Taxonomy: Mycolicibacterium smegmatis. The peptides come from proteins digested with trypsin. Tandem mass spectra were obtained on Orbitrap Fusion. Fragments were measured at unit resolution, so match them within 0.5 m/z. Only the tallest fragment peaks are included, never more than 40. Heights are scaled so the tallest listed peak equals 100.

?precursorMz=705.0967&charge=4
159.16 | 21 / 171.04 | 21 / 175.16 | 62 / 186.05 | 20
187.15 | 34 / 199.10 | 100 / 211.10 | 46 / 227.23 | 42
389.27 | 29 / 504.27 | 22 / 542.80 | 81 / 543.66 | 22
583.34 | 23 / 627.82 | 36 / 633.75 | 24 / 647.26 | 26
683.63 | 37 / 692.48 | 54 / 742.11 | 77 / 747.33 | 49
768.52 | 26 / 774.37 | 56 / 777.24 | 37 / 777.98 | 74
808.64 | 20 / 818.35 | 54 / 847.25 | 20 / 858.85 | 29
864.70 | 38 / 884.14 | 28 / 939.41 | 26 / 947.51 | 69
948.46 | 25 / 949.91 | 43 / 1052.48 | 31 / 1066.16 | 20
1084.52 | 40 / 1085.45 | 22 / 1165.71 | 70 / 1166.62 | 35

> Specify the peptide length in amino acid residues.
Residues: 27.

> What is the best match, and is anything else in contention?
LLASLHDDEGNVAVEGLHEATAADVDR
Confidence in the match: secure, 99%
Runners-up: none

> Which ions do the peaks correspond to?
- 199.10: a2
- 542.80: y10^2+
- 742.11: y14^2+
- 1165.71: b11
- 947.51: y9
- 175.16: y1
- 774.37: y22^3+
- 818.35: y8
- 692.48: y13^2+
- 747.33: y7
- 227.23: b2
- 1084.52: y10
- 864.70: y25^3+
- 777.24: y15^2+
- 627.82: y12^2+
- 1166.62: b11 13C
- 389.27: y3
- 884.14: y17^2+
- 948.46: y9 13C
- 583.34: b11^2+
- 504.27: y4
- 1085.45: y10 13C